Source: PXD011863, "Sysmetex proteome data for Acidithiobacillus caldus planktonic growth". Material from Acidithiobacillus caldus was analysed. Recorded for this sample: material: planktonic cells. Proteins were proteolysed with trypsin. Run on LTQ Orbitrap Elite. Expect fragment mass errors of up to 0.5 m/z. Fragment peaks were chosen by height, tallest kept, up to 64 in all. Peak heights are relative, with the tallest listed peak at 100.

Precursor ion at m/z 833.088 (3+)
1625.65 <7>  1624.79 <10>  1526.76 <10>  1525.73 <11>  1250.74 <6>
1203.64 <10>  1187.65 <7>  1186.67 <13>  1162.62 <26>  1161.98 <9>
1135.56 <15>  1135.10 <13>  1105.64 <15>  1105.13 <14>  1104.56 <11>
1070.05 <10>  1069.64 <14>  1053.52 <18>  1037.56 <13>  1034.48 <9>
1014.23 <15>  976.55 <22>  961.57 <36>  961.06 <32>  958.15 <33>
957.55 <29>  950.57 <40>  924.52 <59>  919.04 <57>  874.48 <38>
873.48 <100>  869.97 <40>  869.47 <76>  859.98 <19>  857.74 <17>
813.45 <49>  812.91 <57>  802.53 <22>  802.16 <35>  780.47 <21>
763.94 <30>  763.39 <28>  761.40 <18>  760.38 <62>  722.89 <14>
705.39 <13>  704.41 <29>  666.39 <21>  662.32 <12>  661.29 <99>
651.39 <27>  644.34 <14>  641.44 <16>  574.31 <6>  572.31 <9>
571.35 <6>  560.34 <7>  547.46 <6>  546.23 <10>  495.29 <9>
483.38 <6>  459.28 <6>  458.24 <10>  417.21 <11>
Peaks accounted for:
| m/z | ion |
|---|---|
| 417.21 | y3 +NQR |
| 546.23 | y4 +E |
| 661.29 | y5 +D |
| 760.38 | y6 +V |
| 873.48 | y7 +L |
| 560.34 | y9^2+ +FV |
| 722.89 | y13^2+ |
| 1037.56 | y20^2+ |
| 495.29 | b6 |
| 651.39 | b8 +GV |
| 780.47 | b9 +E |
| 950.57 | b11 +GL |
| 1053.52 | b12 +C |
| 1525.73 | b17 |
| 763.39 | b17^2+ |
| 1624.79 | b18 +V |
| 812.91 | b18^2+ |
| 869.47 | b19^2+ +L |
| 919.04 | b20^2+ +V |
| 976.55 | b21^2+ +D |
| 644.34 | y5-NH3 |
| 1161.98 | b24^2+ or y23-H2O^2+ |
| 662.32 | y5 isotope |
| 761.40 | y6 isotope |
| 874.48 | y7 isotope |
| 1526.76 | b17 isotope |
| 1625.65 | b18 isotope |
Putative IDs:
- GVPAVAGVEGLCNPGGFVLVDENQR: near certain, 99%
Formula: C108H173N31O35S | Cleavages seen: 13 of 24 | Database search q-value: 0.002 | Protein: Sulfide-quinone reductase (BAE27_14210, A0A1E7YUC4) | Location: 266-290 | Protein's organism: Acidithiobacillus caldus